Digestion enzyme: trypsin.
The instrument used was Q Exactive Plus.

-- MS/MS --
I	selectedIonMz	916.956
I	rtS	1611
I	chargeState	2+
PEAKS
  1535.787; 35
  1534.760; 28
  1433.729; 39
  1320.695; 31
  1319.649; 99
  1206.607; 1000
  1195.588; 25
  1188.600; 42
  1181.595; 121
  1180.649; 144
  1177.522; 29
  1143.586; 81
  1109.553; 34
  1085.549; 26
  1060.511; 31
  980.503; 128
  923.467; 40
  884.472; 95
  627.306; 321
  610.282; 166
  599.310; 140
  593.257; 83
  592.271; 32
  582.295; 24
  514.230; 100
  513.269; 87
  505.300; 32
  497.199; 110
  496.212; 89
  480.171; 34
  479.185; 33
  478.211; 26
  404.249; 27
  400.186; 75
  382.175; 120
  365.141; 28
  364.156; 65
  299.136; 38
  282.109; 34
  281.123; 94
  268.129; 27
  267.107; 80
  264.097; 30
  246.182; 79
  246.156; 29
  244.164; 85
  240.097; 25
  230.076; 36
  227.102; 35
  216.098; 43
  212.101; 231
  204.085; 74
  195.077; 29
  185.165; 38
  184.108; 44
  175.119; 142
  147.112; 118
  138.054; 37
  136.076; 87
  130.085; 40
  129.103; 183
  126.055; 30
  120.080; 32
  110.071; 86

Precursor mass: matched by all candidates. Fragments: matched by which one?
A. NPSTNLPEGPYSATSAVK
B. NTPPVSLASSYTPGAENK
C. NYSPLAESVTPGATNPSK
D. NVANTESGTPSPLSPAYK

It's A: NPSTNLPEGPYSATSAVK. Match counts for b and y ions: 15 for A, 2 for B, 2 for C and 1 for D.

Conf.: very high, 99%
Interpreted peaks:
129.10	y1-18
130.09	y1-17
136.08	Imm-Y
147.11	y1
184.11	a2
195.08	b2-17
212.10	b2
216.10	int. TN
227.10	int. PE
246.18	y2
281.12	b3-18
282.11	b3-17
299.14	b3
382.18	b4-18
400.19	b4
404.25	y4
496.21	b5-18
497.20	b5-17
505.30	y5
513.27	int. PSTNL
514.23	b5
610.28	b6-17
627.31	b6
923.47	y9
980.50	y10
1109.55	y11
1188.60	y12-18
1206.61	y12
1433.73	y14
1534.76	y15